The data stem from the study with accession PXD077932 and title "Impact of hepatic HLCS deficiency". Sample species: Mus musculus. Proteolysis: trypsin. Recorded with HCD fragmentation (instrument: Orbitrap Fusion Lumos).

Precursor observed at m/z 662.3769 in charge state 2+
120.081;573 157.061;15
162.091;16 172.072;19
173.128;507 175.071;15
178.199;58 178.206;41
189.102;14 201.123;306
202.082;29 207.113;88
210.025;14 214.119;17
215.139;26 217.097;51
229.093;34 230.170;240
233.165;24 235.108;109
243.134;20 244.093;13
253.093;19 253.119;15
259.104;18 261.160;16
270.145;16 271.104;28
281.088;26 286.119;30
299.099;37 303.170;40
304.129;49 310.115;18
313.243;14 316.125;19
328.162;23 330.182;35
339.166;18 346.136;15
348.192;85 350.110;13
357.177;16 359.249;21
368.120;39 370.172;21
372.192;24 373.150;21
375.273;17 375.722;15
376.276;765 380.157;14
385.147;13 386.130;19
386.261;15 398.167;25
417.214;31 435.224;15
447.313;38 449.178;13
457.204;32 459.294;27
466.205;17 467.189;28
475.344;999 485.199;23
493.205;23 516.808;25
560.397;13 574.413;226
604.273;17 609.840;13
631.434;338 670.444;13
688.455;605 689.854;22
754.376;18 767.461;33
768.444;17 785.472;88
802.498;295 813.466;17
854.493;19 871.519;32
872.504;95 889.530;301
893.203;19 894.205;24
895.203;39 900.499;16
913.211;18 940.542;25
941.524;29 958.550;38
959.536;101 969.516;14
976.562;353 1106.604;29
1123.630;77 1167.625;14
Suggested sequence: SLFSSNGGVVK[TMT6plex] (0.99)
Precursor mass error: -0.3 ppm; Bond coverage: 9 of 10; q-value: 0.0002; Protein: Polypyrimidine tract-binding protein 1 (Ptbp1, P17225); Location: 496-506; Precursor neutral mass: 1322.739 Da; Order taken from the database: S1-L2
Peak annotations: 120.081 immonium F; 157.061 int SS-H2O; 172.072 int NG; 173.128 a2; 175.071 int SS; 201.123 b2; 202.082 int SN; 207.113 int FS-CO; 214.119 int GGV; 217.097 int FS-H2O; 229.093 int NGG; 230.170 intact tag; 233.165 int LF-CO; 235.108 int FS; 259.104 int SNG; 261.160 int LF; 316.125 int SNGG; 328.162 int NGGV; 330.182 b3-H2O; 346.136 int SSNG; 348.192 b3; 359.249 y1-NH3; 376.276 y1; 417.214 b4-H2O; 435.224 b4; 475.344 y2; 574.413 y3; 631.434 y4; 688.455 y5; 785.472 y6-NH3; 802.498 y6; 871.519 y7-H2O; 872.504 y7-NH3; 889.530 y7; 958.550 y8-H2O; 959.536 y8-NH3; 976.562 y8; 1106.604 y9-NH3; 1123.630 y9